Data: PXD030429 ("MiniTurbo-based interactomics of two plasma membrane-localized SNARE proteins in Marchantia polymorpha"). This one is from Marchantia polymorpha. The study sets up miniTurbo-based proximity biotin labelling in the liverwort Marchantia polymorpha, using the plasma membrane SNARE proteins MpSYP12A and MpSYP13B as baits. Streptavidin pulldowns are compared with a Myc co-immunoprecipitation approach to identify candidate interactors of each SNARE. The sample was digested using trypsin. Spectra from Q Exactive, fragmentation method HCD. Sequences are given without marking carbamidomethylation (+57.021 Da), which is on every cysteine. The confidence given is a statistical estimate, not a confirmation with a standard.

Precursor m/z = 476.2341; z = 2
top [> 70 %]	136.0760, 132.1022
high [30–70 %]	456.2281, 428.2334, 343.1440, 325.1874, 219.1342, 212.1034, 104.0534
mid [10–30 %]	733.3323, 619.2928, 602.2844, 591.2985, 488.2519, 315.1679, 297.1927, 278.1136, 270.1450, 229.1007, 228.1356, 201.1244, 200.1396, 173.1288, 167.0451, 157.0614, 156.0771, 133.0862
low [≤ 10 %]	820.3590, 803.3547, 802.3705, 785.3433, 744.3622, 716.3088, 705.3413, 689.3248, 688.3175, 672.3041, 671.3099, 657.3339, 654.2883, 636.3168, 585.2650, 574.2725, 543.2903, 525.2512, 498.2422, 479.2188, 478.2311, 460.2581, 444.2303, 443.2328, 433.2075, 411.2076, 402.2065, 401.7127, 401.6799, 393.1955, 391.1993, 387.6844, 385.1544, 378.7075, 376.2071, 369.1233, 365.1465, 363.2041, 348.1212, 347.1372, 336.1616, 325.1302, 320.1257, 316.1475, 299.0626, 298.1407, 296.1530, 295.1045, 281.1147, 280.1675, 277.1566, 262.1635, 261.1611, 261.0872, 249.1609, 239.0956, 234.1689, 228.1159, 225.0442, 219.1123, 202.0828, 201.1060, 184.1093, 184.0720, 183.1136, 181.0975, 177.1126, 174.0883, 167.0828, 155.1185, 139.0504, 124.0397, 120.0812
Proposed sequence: MPNIYNSL (prob. 98%)
Modifications: none
Elemental formula: C42H66N10O13S
Mass error: +0.5 ppm
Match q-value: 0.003
Protein: ATP synthase subunit beta, chloroplastic (atpB, P06284)
Position in protein: 38-45
Organism: Marchantia polymorpha
Cleavage: one end was not made by the enzyme
Residues the ladder does not order: M1-P2
Peak annotations: 132.1022 y1 | 136.0760 immonium Y | 456.2281 b4 | 325.1874 int. PNI | 219.1342 y2 | 104.0534 immonium M | 212.1034 int. PN | 343.1440 b3 | 428.2334 a4 | 619.2928 b5 | 488.2519 int. PNIY | 201.1244 y2-18 | 229.1007 b2 | 733.3323 b6 | 591.2985 a5 | 278.1136 int. YN | 200.1396 int. NI-28 | 315.1679 y3-18 | 228.1356 int. NI | 202.0828 int. NS | 201.1060 a2 | 184.0720 int. NS-18 | 689.3248 int. PNIYNS | 391.1993 int. NIY | 820.3590 b7 | 316.1475 y3-17 | 347.1372 int. YNS-18 | 716.3088 b6-17 | 478.2311 y4-18 | 705.3413 a6 | 365.1465 int. YNS | 325.1302 b3-18 | 184.1093 int. PN-28 | 174.0883 int. NS-28 | 479.2188 y4-17 | 277.1566 int. IY | 249.1609 int. IY-28